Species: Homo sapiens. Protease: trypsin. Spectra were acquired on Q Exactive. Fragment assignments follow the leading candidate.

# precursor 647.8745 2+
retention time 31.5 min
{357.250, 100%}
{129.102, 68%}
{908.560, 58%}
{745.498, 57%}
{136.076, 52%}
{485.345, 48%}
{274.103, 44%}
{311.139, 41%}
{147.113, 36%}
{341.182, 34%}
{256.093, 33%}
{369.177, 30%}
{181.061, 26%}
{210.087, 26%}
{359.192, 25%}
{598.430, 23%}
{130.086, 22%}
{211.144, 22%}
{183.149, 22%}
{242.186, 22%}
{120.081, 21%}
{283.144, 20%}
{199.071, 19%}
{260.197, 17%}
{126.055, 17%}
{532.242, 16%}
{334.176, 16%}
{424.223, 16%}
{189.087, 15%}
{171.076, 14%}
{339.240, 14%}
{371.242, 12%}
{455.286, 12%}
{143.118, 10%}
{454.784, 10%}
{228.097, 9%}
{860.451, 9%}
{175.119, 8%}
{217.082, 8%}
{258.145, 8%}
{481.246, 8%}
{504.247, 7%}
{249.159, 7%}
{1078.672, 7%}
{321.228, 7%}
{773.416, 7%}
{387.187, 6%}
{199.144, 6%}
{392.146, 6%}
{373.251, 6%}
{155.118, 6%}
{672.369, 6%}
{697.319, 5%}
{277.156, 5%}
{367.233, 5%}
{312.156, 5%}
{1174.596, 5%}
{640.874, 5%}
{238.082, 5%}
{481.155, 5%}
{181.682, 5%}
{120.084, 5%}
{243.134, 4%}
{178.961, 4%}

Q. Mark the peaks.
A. 120.08 F immonium; 129.10 y1-H2O; 130.09 y1-NH3; 136.08 Y immonium; 147.11 y1; 183.15 int(PL-CO); 189.09 a2; 199.07 b2-H2O; 211.14 int(PL); 217.08 b2; 242.19 y2-H2O; 249.16 int(LY-CO); 256.09 b3-H2O; 258.15 int(SGL); 260.20 y2; 274.10 b3; 277.16 int(LY); 283.14 int(YF-CO); 311.14 int(YF); 334.18 int(GLY); 339.24 y3-H2O; 357.25 y3; 359.19 a4; 369.18 b4-H2O; 373.25 y6^2+; 387.19 b4; 424.22 int(LYF); 454.78 y7^2+; 481.25 int(GLYF); 485.35 y4; 532.24 b5-H2O; 598.43 y5; 697.32 b6; 745.50 y6; 908.56 y7; 1078.67 y9

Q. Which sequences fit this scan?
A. Q[+0.9840]SGLYFIKPLK - 99%

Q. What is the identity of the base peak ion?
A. m/z 357.250 is assigned as y3, that is, the last 3 residues (PLK), charge 1+.

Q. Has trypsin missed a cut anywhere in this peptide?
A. The peptide contains none.

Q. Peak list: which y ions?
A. y1, y2, y3, y4, y5, y6, y7 and y9.

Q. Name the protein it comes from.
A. Fibrinogen gamma chain (FGG, P02679), residues 189 to 199.